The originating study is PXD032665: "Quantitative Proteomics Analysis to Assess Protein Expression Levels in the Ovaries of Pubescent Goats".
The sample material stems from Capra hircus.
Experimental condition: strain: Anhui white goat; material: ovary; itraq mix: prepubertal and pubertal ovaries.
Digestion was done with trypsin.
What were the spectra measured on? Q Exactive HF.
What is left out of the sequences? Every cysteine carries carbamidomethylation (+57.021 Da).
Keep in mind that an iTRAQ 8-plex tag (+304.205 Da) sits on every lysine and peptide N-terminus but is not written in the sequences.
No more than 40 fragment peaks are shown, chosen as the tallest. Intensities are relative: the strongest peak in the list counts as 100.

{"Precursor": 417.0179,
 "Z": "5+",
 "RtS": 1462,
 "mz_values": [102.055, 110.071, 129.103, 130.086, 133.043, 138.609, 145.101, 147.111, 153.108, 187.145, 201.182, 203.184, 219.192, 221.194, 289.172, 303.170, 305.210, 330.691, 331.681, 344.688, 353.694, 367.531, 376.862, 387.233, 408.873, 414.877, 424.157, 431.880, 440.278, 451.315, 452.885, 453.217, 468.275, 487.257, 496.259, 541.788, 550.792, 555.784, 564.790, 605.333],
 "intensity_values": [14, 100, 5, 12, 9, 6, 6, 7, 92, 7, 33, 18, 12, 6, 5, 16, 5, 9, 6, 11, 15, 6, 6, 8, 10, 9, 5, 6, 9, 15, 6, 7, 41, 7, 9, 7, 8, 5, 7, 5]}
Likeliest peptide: YHTIN(+0.98)GHNCEVK (very likely, 95%)
Modifications: deamidation on N5; Chemical formula: C76[13C]14H141N25[15N]2O27S; Precursor mass error: -4.3 ppm; Intensity explained: 51%; Bonds covered: 7 of 11; Observed mass: 2080.053 Da
Fragment annotation: 102.06 [Imm-E], 110.07 [Imm-H], 133.04 [Imm-C(cam)], 303.17 [b(2)^2], 305.21 [cleaved tag], 344.69 [b(3)-H2O^2], 353.69 [b(3)^2], 376.86 [b(7)^3], 414.88 [b(8)^3], 424.16 [int N(+0.98)GHN], 440.28 [a(1)], 451.32 [y(1)], 468.28 [b(1)], 487.26 [b(6)-H2O^2], 496.26 [b(6)^2], 555.78 [b(7)-H2O^2], 564.79 [b(7)^2], 605.33 [b(2)]